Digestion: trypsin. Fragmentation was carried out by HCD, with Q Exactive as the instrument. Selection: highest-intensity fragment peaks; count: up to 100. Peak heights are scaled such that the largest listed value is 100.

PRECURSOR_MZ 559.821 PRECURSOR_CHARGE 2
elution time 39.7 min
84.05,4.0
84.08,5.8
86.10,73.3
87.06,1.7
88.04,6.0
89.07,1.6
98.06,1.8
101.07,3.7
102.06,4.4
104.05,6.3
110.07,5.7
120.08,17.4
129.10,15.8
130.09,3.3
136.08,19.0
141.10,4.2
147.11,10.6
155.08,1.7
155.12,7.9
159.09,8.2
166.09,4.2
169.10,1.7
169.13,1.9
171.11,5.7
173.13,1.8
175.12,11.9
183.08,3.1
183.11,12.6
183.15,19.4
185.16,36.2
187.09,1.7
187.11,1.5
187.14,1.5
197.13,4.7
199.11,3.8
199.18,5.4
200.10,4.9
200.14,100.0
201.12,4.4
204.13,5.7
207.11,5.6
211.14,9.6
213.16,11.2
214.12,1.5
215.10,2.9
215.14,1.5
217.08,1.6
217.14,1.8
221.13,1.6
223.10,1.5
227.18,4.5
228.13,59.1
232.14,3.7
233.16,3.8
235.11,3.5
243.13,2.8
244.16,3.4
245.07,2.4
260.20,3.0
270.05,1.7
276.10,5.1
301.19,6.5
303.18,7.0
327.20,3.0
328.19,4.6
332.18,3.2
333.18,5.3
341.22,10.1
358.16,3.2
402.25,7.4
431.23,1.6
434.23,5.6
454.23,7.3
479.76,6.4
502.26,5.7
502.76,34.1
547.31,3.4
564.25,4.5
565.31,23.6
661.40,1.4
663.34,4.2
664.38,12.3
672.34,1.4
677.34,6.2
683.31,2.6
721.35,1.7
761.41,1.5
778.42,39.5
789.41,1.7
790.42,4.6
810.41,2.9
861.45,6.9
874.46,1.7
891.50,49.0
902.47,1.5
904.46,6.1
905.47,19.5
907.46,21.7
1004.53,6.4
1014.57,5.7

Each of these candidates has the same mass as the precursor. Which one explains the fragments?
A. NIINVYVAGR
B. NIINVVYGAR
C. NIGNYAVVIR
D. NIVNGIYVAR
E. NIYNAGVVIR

Option A: NIINVYVAGR.

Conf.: 99%
Peaks accounted for:
mz,ion
175.12,y1 +R
232.14,y2 +G
303.18,y3 +A
402.25,y4 +V
565.31,y5 +Y
664.38,y6 +V
778.42,y7 +N
891.50,y8 +I
228.13,b2 +NI
341.22,b3 +I
87.06,a1
200.14,a2
171.11,VA internal
199.18,II-CO internal
214.12,NV internal
227.18,II internal
327.20,INV internal
86.10,Imm-L/I
136.08,Imm-Y